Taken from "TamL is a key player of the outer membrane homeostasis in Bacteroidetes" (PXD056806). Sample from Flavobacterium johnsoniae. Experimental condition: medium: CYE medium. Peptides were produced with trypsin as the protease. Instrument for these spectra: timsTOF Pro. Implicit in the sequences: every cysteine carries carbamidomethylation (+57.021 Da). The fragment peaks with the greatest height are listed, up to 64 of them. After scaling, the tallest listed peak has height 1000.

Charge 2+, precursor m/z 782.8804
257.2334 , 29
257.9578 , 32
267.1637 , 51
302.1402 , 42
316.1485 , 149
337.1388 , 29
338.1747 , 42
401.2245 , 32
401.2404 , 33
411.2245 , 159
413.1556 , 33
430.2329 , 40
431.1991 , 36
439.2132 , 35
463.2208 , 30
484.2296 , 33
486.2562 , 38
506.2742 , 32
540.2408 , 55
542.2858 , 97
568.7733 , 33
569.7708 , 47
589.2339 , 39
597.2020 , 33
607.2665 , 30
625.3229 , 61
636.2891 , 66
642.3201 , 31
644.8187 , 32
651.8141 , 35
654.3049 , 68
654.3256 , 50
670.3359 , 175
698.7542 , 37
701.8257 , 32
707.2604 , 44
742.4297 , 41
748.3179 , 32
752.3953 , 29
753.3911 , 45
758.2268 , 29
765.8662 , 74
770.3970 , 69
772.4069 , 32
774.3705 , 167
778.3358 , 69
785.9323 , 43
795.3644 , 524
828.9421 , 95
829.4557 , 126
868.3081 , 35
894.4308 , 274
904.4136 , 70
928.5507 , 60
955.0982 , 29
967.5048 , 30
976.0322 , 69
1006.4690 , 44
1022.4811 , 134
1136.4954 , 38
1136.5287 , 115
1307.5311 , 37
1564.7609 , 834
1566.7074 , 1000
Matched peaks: {"y7": 795.3644, "y8 +V": 894.4308, "y9 +Q": 1022.4811, "y10 +N": 1136.5287, "y10++": 568.7733, "y11++ +L": 625.3229, "b3 +LDS": 316.1485, "b7": 770.3970, "y5-NH3": 607.2665, "y7-NH3": 778.3358, "y8-NH3++": 439.2132, "b4-H2O": 411.2245, "b6-NH3": 654.3049, "b7-H2O": 752.3953, "b7-NH3": 753.3911, "p-NH3++": 774.3705, "p": 1564.7609}
First choice: LDSLNQVGNNESFK (prob. 0.90)
Mods: none
Elemental formula: C66H105N19O25
Calculated monoisotopic mass: 1563.7529 Da
Precursor mass error: -4.2 ppm
Bonds covered: 5 of 13
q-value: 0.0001
Protein match: ApeA N-terminal domain-containing protein (Fjoh_3533, A5FE29)
Residues: 363-376
Species: Flavobacterium johnsoniae
Observed mass: 1563.746 Da